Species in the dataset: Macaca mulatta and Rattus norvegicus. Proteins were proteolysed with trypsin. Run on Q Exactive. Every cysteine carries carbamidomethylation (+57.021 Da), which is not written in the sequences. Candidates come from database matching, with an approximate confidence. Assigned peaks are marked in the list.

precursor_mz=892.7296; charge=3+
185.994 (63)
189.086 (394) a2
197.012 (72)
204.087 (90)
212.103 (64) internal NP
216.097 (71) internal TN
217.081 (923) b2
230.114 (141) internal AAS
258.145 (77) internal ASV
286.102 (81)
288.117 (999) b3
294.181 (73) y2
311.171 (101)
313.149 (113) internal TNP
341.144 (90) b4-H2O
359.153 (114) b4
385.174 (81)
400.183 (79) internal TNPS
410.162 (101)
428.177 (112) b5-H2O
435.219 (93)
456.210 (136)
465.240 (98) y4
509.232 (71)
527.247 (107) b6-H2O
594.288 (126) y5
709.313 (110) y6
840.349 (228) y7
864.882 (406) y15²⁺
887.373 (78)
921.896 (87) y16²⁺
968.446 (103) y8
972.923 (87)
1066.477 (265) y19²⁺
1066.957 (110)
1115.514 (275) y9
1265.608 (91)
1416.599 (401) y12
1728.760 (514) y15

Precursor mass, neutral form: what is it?
From (m/z − 1.00728) × 3 we get 2675.167 Da.

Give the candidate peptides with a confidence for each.
  SEAASVSTTNPSQGEDFKMDEGNFK [near certain, 99%]

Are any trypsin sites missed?
1, after K18.

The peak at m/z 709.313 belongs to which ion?
The ion observed at m/z 709.313 is y6. It represents the last 6 residues (DEGNFK), charge 1+.

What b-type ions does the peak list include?
b2, b3 and b4.

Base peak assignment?
m/z 288.117 is b3: the first 3 residues (SEA), charge 1+.